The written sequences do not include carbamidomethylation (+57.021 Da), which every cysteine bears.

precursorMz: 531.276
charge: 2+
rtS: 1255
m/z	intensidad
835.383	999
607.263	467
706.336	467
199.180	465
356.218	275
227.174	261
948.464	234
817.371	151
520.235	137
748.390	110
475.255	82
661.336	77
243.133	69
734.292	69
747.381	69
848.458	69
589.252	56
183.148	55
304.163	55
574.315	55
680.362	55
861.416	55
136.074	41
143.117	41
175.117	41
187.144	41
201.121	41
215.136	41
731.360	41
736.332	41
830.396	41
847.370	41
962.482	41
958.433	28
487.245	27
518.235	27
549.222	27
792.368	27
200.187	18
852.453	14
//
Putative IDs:
  LLEVSSEER (prob. 0.99)
Theoretical neutral mass: 1060.5401 Da | Matched intensity: 74% | Cleavages seen: 7 of 8 | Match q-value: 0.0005 | From protein: Uncharacterized protein LOC101501809 isoform X1 (LOC101501809, A0A1S2Y1V9) | Location: 92-100 | Species: Cicer arietinum | Observed mass: 1060.537 Da | Residues the ladder does not order: S6-E7
Peak annotations:
y1 175.12
a2 199.18
b2 227.17
int. LE 243.13
y2 304.16
b3 356.22
y4 520.24
y5-H2O 589.25
y5 607.26
y6 706.34
y7-H2O 817.37
y7 835.38
y8 948.46

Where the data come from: Sample organism: Cicer arietinum. Digestion of the proteins employed trypsin. Instrument for these spectra: TripleTOF 6600.